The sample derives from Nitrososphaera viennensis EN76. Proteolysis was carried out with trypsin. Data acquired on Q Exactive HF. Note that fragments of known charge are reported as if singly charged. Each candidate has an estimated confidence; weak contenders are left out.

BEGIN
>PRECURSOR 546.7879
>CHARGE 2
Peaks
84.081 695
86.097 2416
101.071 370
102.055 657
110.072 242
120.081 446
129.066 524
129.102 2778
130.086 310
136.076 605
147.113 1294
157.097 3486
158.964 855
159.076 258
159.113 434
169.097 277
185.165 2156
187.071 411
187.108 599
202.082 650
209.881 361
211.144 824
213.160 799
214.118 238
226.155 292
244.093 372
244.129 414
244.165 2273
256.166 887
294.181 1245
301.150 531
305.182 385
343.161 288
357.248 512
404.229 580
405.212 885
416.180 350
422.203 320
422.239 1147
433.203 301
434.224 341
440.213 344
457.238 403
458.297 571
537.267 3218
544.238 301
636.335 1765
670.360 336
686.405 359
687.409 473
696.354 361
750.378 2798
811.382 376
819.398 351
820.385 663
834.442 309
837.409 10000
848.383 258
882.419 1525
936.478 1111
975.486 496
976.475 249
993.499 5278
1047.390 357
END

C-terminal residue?
The residue is lysine (K).

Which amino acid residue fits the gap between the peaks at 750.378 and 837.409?
They sit 87.031 apart, and that matches serine (S) (residue mass 87.032).

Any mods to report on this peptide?
Modifications to report: none.

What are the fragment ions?
y(1) +K 147.113
y(2) +F 294.181
y(3) +Q 422.239
y(4) +D 537.267
y(5) +V 636.335
y(6) +N 750.378
y(7) +S 837.409
y(8) +V 936.478
y(9) +G 993.499
b(2) +VG 157.097
b(3) +V 256.166
b(5) +SN 457.238
y(1)-NH3 130.086
y(3)-H2O 404.229
y(3)-NH3 405.212
y(7)-H2O 819.398
y(7)-NH3 820.385
y(9)-H2O 975.486
y(9)-NH3 976.475
b(5)-NH3 440.213
a(2) 129.102
internal VS-CO 159.113
internal VS-H2O 169.097
internal VS 187.108
internal SN 202.082
internal NV 214.118
internal DQ 244.093
internal GVS 244.129
internal VSN 301.150
internal VDQ 343.161
internal SNVD 416.180
imm. K-NH3 84.081
imm. Q 101.071
imm. F 120.081

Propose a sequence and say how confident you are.
VGVSNVDQFK (99%)

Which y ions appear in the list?
y1, y2, y3, y4, y5, y6, y7, y8 and y9.

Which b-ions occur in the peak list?
b2, b3 and b5.

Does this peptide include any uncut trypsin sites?
There are none.